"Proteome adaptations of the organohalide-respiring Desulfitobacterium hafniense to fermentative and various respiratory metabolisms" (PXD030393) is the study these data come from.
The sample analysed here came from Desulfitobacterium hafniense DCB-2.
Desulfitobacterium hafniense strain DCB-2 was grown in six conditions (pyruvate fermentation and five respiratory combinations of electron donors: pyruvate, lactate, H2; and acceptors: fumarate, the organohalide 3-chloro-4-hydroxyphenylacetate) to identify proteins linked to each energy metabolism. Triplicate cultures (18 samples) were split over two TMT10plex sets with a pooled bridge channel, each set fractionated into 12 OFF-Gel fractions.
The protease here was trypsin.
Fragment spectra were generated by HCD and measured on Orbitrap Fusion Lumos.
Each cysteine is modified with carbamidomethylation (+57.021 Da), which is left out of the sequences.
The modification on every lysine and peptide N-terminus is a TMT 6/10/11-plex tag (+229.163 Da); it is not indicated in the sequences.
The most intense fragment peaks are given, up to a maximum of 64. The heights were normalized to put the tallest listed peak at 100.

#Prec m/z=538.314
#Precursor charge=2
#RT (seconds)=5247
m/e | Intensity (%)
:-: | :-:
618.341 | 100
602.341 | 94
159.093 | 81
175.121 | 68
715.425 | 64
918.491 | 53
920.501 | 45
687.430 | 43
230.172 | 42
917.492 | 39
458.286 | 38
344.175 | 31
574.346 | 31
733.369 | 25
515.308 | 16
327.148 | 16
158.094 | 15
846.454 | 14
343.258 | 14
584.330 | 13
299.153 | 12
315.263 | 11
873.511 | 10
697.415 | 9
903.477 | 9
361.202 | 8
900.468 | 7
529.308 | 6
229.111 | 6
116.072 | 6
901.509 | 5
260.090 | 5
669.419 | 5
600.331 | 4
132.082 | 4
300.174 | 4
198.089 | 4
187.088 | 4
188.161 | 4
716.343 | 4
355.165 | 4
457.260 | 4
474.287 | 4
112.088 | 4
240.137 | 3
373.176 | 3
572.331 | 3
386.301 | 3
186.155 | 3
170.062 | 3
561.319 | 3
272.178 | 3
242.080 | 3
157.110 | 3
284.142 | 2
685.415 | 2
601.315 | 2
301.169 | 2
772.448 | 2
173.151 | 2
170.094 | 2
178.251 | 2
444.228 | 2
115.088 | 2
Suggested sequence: LDGSLWR (0.99)
Theoretical neutral mass: 1074.6025 Da
Cleavages seen: 6 of 6
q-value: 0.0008
Source protein: FAD:protein FMN transferase (Dhaf_1504, B8FP31)
Residues: 225-231
Measured neutral mass: 1074.613 Da
Order not shown by the fragments: none
Matched peaks: 112.09: imm R-NH3, 157.11: y(1)-H2O, 158.09: y(1)-NH3, 159.09: imm W, 175.12: y(1), 230.17: intact tag, 242.08: int. DGS-H2O, 260.09: int. DGS, 272.18: int. LW-CO, 300.17: int. LW, 315.26: a(1), 343.26: b(1), 344.18: y(2)-NH3, 361.20: y(2), 373.18: int. DGSL, 444.23: int. GSLW, 457.26: y(3)-NH3, 458.29: b(2), 474.29: y(3), 515.31: b(3), 529.31: precursor-H2O^2+, 561.32: y(4), 574.35: a(4), 584.33: b(4)-H2O, 600.33: y(5)-H2O, 601.32: y(5)-NH3, 602.34: b(4), 618.34: y(5), 687.43: a(5), 697.42: b(5)-H2O, 715.43: b(5), 716.34: y(6)-NH3, 733.37: y(6), 873.51: a(6), 901.51: b(6)